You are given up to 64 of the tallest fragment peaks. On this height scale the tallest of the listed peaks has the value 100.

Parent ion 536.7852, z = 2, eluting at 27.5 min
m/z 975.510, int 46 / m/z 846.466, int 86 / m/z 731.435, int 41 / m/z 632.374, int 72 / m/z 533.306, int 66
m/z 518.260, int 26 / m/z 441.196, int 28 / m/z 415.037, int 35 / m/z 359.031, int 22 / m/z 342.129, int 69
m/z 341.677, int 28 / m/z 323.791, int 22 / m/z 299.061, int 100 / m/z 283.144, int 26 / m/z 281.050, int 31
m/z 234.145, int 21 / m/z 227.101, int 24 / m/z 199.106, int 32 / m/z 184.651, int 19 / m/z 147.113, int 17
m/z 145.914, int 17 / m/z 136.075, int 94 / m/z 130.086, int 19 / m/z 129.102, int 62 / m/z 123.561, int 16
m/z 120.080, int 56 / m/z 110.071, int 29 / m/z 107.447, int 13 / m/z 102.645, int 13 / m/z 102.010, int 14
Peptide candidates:
1) PEDVVAISSR (99%)
Modifications: none | Monoisotopic mass: 1071.5560 Da | Mass error: -0.2 ppm | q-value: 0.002 | Specificity: one end was not made by the enzyme
Peak assignments:
  199.106 a2+
  227.101 b2+
  342.129 b3+
  441.196 b4+
  533.306 y5+
  632.374 y6+
  731.435 y7+
  846.466 y8+
  975.510 y9+

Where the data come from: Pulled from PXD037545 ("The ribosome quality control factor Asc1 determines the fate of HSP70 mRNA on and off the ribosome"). Source species: Saccharomyces cerevisiae. Sample conditions: strain: BY4741; material: cell lysate; genotype: Asc1-3xFLAG tagged; treatment: heat shock 42°C; time: 1 h; medium: YPD; extract: anti-FLAG immunoprecipitation. Peptides were generated by digestion with trypsin. Data acquired on Orbitrap Fusion.